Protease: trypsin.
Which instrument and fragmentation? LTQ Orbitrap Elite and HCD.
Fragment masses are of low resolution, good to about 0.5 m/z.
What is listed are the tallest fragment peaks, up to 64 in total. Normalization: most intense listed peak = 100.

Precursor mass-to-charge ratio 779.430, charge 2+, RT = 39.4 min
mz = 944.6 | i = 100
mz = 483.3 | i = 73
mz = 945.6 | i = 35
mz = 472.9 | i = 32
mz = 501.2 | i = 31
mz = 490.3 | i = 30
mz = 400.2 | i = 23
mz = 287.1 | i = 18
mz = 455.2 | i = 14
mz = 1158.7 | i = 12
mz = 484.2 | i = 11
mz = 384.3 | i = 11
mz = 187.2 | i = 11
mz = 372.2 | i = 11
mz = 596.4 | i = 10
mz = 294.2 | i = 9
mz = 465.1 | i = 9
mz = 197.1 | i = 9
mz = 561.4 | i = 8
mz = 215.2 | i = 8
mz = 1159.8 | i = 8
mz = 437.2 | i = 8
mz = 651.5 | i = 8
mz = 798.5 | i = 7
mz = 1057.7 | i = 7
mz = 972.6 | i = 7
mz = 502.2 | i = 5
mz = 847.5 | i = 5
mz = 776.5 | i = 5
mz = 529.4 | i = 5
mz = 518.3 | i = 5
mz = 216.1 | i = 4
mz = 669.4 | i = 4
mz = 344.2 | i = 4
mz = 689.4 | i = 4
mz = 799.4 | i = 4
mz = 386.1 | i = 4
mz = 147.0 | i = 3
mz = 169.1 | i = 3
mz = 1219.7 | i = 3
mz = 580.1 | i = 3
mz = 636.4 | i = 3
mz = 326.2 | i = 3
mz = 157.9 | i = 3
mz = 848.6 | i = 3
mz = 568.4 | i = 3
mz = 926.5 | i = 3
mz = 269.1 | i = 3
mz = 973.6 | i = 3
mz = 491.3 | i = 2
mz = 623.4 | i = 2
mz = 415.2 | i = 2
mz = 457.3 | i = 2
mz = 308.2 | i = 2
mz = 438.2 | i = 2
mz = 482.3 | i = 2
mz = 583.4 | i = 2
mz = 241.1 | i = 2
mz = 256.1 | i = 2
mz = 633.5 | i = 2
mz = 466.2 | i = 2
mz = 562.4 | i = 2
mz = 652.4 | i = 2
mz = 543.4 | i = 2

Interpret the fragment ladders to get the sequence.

Precursor at m/z 779.430 and 2+, hence neutral mass 1556.845 Da.

y series, C-terminal end first, starting from the mass of water plus a proton (19.018):
y1 147.0: +128.0 = K/Q
y2 294.2: +147.2 = F
y4 490.3: +196.1 = a gap that fits P + V (order open)
y5 561.4: +71.1 = A
y6 689.4: +128.0 = K/Q
y7 776.5: +87.1 = S
y8 847.5: +71.0 = A
y9 944.6: +97.1 = P
y10 1057.7: +113.1 = L/I
y11 1158.7: +101.0 = T
Step from the last y ion to MH+: 399.2 = residues left unassigned

b ladder from the N-terminus, baseline proton = 1.007:
b ion 157.9: +156.9 = residues left unassigned
b ion 287.1: +129.2 = E
b ion 400.2: +113.1 = L/I
b ion 501.2: +101.0 = T

Result: [gap 156.9]ELTLPAS(K/Q)A[gap 196.1]F(K/Q), incomplete where a mass is shown. I and L are not distinguished.

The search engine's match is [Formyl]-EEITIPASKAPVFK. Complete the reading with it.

[Formyl]-E weighs 157.038, for the gap of 156.9.
PV weighs 196.121, for the gap of 196.1.
Its calculated mass is 1556.845 Da, and the precursor gives 1556.845.

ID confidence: probable
Peaks accounted for: 147.0 is y(1) | 294.2 is y(2) | 490.3 is y(4) | 561.4 is y(5) | 689.4 is y(6) | 776.5 is y(7) | 847.5 is y(8) | 944.6 is y(9) | 472.9 is y(9)^2 | 1057.7 is y(10) | 529.4 is y(10)^2 | 1158.7 is y(11) | 636.4 is y(12)^2 | 157.9 is b(1) | 287.1 is b(2) | 400.2 is b(3) | 501.2 is b(4) | 543.4 is y(5)-H2O | 926.5 is y(9)-H2O | 269.1 is b(2)-H2O | 483.3 is b(4)-H2O | 596.4 is b(5)-H2O | 372.2 is a(3) | 484.2 is b(4)-H2O 13C | 491.3 is y(4) 13C | 502.2 is b(4) 13C | 562.4 is y(5) 13C | 848.6 is y(8) 13C | 945.6 is y(9) 13C | 1159.8 is y(11) 13C